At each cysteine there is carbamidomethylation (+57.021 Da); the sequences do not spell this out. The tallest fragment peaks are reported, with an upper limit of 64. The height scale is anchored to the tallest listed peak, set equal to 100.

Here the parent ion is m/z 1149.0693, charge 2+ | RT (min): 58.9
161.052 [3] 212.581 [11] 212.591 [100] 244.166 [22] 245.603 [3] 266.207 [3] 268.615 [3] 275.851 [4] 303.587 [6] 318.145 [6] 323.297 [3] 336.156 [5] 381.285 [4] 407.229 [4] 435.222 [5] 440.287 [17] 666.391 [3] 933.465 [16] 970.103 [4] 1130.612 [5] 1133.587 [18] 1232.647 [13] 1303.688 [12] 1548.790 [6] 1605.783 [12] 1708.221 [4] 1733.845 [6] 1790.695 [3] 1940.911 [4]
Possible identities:
  YTAVQQGNMAVTVTYGGDPVPK picked at isotope +1 | 90%
Mods: none
Chemical formula: C101H158N26O33S
Intensity explained: 47%
Backbone bonds with an ion: 11 of 21
Taxon: Homo sapiens
Peak assignments: 244.17 is y2; 1133.59 is y11; 440.29 is y4; 933.47 is y9; 1232.65 is y12; 1303.69 is y13; 1605.78 is y16; 318.15 is b3-H2O; 1733.85 is y17; 1548.79 is y15; 435.22 is b4; 336.16 is b3; 407.23 is a4

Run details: The sample analysed here came from Homo sapiens. Conditions of this sample: strain: primary adipose-derived stem cells; medium: StemPro E8 serum- and albumin-free medium; time: 24 h preconditioning; method: nanoUPLC C18 reversed phase, Q Exactive Plus, positive mode, label-free. The proteins underwent trypsin digestion. The spectra were recorded with HCD fragmentation.